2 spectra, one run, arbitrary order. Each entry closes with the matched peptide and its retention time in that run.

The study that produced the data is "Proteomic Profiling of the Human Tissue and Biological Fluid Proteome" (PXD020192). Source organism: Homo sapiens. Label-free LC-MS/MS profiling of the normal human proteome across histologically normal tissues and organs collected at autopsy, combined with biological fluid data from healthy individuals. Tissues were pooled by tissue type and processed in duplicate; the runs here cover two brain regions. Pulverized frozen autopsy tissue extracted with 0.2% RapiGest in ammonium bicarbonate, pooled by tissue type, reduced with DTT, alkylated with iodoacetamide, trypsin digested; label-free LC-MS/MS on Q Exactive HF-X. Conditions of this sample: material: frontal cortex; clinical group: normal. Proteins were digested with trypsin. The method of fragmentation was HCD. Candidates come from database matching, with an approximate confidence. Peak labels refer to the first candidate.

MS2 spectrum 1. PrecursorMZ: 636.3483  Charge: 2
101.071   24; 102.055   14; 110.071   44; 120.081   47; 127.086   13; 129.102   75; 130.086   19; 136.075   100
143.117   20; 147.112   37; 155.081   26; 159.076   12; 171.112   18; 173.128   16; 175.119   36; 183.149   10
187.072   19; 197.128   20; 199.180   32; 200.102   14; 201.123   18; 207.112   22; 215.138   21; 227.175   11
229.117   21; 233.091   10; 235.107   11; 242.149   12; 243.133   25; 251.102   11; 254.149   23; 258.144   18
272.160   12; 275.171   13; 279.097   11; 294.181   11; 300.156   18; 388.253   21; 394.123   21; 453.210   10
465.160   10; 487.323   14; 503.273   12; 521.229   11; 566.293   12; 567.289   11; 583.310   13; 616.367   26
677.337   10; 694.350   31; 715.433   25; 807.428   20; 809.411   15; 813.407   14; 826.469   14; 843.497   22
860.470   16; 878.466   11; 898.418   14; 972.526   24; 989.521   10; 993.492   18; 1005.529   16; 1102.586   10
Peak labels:
101.071: imm. Q
102.055: imm. E
129.102: y1-H2O
130.086: y1-NH3
147.112: y1
159.076: a2
187.072: b2
258.144: y2-NH3
272.160: a3
275.171: y2
300.156: b3
388.253: y3
487.323: y4
616.367: y5
715.433: y6
826.469: y7-NH3
843.497: y7
972.526: y8
Peptide candidates:
1. ADLEQVEVLQK (confidence 99%)
Eluted at 47.6 min

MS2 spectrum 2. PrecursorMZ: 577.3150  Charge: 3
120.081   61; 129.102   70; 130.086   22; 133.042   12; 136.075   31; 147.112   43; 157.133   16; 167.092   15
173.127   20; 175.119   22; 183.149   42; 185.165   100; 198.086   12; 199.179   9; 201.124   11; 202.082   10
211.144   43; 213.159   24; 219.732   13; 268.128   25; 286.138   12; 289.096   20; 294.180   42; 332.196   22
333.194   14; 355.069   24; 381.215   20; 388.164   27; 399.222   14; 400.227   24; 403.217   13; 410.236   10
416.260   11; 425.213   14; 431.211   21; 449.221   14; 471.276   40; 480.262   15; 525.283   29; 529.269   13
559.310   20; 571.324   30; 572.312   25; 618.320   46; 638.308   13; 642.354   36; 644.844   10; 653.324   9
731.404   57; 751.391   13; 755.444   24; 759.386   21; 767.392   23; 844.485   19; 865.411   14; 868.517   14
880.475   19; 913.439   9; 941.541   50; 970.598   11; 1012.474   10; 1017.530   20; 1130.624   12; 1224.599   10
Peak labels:
120.081: imm. F
129.102: y1-H2O
130.086: y1-NH3
133.042: imm. C(cam)
147.112: y1
185.165: a2
213.159: b2
294.180: y2
388.164: C[Carbamidomethyl]QV internal
759.386: y13²⁺
767.392: y7
880.475: y8
1017.530: y9
1130.624: y10
Peptide candidates:
1. VIC[Carbamidomethyl]QVLHLGTVTDFK (confidence 99%)
Eluted at 68.1 min